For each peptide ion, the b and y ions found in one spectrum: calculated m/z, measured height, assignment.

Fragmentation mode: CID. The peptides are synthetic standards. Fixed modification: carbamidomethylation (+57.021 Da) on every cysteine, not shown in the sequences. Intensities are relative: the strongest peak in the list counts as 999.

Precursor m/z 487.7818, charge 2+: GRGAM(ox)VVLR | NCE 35
175.119 95 y1
214.130 33 b2
245.116 12 b5^2
271.151 54 b3
288.203 28 y2
294.650 5 b6^2
317.191 180 y5^2
342.188 27 b4
344.184 4 b7^2
352.710 8 y6^2
387.271 928 y3
400.726 4 b8^2
459.271 999 y8^2
588.292 363 b6
633.375 15 y5
687.361 42 b7
704.412 11 y6
761.434 74 y7
800.445 110 b8

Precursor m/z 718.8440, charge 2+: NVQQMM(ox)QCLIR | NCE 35
214.119 17 b2
288.203 116 y2
342.177 99 b3
345.192 6 y5^2
401.287 77 y3
418.710 7 y6^2
470.236 73 b4
484.230 27 y7^2
548.259 22 y8^2
561.318 169 y4
601.276 107 b5
612.288 999 y9^2
661.823 112 y10^2
689.376 204 y5
748.312 78 b6
836.412 274 y6
876.370 74 b7
967.452 345 y7
1036.401 47 b8
1095.511 412 y8
1149.485 85 b9
1223.569 163 y9
1262.569 322 b10

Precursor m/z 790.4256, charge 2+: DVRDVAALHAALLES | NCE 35
235.092 3 y2
348.177 10 y3
364.190 2 b7^2
371.204 14 b3
420.732 2 b8^2
427.243 14 y8^2
461.261 10 y4
486.231 35 b4
489.262 171 b9^2
498.280 23 y10^2
524.780 357 b10^2
532.298 15 y5
560.299 933 b11^2
585.299 30 b5
603.335 122 y6
605.327 3 y12^2
616.841 972 b12^2
656.336 40 b6
673.383 530 b13^2
683.378 19 y13^2
727.373 83 b7
732.912 343 y14^2
737.904 999 b14^2
740.394 120 y7
840.457 269 b8
853.478 34 y8
924.515 22 y9
977.516 160 b9
995.552 16 y10
1048.553 106 b10
1094.620 29 y11
1119.591 70 b11
1209.647 8 y12
1232.675 34 b12
1345.759 6 b13
1365.749 1 y13
1464.817 1 y14
1474.801 1 b14

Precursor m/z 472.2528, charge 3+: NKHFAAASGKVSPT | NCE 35
217.118 134 y2
243.145 37 b2
264.140 23 b4^2
266.160 2 y5^2
299.658 336 b5^2
304.150 41 y3
335.177 445 b6^2
338.187 54 y7^2
370.696 999 b7^2
373.706 43 y8^2
380.204 48 b3
403.219 16 y4
409.224 30 y9^2
414.212 392 b8^2
442.722 38 b9^2
444.743 5 y10^2
506.770 47 b10^2
518.277 14 y11^2
527.273 64 b4
531.314 37 y5
556.304 132 b11^2
586.807 86 y12^2
588.335 358 y6
598.310 150 b5
599.820 526 b12^2
648.346 25 b13^2
650.854 30 y13^2
669.347 109 b6
675.367 650 y7
740.384 72 b7
746.404 271 y8
817.441 194 y9
827.416 5 b8
884.437 1 b9
888.479 12 y10
1035.547 2 y11

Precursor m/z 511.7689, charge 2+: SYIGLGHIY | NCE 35
182.081 84 y1
251.103 599 b2
295.165 29 y2
301.668 3 y5^2
330.179 8 y6^2
364.187 385 b3
386.721 269 y7^2
421.208 122 b4
421.232 122 b8^2
432.224 55 y3
468.253 24 y8^2
489.246 517 y4
534.292 213 b5
591.314 27 b6
602.330 115 y5
659.351 999 y6
728.373 43 b7
772.435 894 y7
841.457 205 b8
935.499 2 y8

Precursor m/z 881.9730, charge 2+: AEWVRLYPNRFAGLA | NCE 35
260.160 1 y3
331.198 2 y4
387.166 39 b3
423.235 2 y8^2
478.266 5 y5
486.235 18 b4
508.272 3 b8^2
561.309 2 y10^2
565.293 3 b9^2
634.367 45 y6
639.359 33 y11^2
642.336 96 b5
643.344 160 b10^2
716.878 24 b11^2
748.410 16 y7
752.396 33 b12^2
755.420 50 b6
780.907 54 b13^2
781.933 999 y13^2
837.449 138 b14^2
845.463 270 y8
846.454 558 y14^2
918.483 215 b7
1008.526 176 y9
1015.536 11 b8
1121.610 197 y10
1129.579 36 b9
1277.711 5 y11
1285.680 4 b10
1376.780 2 y12
1432.748 1 b11
1503.786 1 b12
1560.807 2 b13
1562.859 1 y13
1673.891 1 b14